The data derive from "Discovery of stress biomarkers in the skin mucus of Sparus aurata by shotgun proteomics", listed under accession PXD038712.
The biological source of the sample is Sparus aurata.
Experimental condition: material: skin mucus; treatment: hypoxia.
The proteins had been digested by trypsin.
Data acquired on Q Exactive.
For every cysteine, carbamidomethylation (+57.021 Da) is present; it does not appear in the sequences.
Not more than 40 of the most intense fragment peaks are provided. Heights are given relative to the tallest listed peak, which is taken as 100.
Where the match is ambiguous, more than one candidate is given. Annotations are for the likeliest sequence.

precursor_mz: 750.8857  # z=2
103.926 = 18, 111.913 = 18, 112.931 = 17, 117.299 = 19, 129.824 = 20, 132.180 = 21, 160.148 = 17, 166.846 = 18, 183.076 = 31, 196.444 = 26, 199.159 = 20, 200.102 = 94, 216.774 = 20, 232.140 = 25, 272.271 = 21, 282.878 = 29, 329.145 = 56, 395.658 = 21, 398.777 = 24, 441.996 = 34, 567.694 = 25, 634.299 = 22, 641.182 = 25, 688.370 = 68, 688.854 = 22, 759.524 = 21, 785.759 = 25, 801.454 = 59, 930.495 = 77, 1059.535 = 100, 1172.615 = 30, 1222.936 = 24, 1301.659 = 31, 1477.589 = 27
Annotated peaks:
mz,ion
183.076,b2-17
200.102,b2
232.140,y2
329.145,b3
688.370,y6
801.454,y7
930.495,y8
1059.535,y9
1172.615,y10
1301.659,y11
Assignment: AQELEEISQQLGR (prob. 99%)
Chemical formula: C62H105N19O24
Mass error: -0.8 ppm
Cleavages seen: 7 of 12
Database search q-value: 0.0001
Species: Sparus aurata
Stretches of unproven order: A1-Q2, S8-L11, G12-R13